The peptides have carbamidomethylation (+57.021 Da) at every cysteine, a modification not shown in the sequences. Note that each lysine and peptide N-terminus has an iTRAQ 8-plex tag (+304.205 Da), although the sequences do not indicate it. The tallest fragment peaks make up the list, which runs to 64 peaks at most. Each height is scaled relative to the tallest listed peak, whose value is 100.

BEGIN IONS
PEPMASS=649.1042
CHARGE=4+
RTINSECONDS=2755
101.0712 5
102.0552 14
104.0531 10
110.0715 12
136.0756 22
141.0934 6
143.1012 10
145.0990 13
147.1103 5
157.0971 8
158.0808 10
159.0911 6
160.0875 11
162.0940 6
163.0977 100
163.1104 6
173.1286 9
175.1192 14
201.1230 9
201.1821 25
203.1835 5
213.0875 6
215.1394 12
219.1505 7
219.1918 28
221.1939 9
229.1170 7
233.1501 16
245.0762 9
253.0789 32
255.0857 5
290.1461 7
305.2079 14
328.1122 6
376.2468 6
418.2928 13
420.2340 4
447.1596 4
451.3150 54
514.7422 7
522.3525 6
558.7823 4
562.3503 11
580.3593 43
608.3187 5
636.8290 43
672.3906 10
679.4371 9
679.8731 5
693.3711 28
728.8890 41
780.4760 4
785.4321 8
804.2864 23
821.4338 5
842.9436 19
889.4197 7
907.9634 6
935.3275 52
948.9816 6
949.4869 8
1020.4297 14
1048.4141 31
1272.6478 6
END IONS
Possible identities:
- YFRDETVGIALDETVEK (confident)
PTMs: only the fixed ones
Chemical formula: C102[13C]14H185N27[15N]2O37
Mass error: -0.8 ppm
Share of listed intensity explained: 34%
Bond coverage: 10 of 16
Taxon: Penaeus vannamei
Order not fixed by the main ion series: Y1-T6, T14-V15
Ion assignments: 102.0552 Imm-E; 136.0756 Imm-Y; 451.3150 y1+; 558.7823 b6++; 562.3503 y2-H2O+; 580.3593 y2+; 608.3187 b7++; 636.8290 b8++; 693.3711 b9++; 728.8890 b10++; 780.4760 y4+; 785.4321 b11++; 842.9436 b12++; 948.9816 b14-H2O++; 949.4869 b14-H2O++ iso1; 1272.6478 b8+

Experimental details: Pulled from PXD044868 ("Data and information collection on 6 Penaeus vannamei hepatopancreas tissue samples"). Species: Penaeus vannamei. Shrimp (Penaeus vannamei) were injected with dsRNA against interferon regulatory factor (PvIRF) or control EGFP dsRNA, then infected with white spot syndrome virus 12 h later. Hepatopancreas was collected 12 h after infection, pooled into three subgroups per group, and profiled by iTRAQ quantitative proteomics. Sample conditions: material: hepatopancreas; treatment: white spot syndrome virus infection; time: 12 h post infection. Digest: trypsin. For these measurements the instrument was Q Exactive HF.